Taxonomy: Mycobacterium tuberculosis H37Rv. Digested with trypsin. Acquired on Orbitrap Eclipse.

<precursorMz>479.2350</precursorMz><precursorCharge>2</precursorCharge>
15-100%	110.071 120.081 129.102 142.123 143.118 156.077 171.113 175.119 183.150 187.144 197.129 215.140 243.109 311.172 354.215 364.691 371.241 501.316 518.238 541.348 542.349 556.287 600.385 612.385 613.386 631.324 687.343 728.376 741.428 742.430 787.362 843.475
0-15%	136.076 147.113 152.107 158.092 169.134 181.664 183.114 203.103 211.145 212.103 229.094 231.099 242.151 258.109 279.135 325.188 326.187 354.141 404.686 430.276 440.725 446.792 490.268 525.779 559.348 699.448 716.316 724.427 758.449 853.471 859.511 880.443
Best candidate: AVAC[Carbamidomethyl]FAYR
Conf.: firm, 99%
Chemical formula: C43H64N12O11S | Theoretical neutral mass: 956.4538 Da | Precursor error: +1.7 ppm | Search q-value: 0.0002 | Precursor neutral mass: 956.455 Da | Order not shown by the fragments: A1-V2, F5-Y7
Fragment annotation: 143.118 a2 | 175.119 y1 | 787.362 y6 | 171.113 b2 | 120.081 immonium F | 556.287 y4 | 136.076 immonium Y | 716.316 y5 | 242.151 b3 | 158.092 y1-NH3
Probable second peptide in the scan: EGAVVALAAR, 2+, precursor 478.78. Ions: 258.109 b3 | 430.276 y4 | 501.316 y5 | 600.385 y6 | 699.448 y7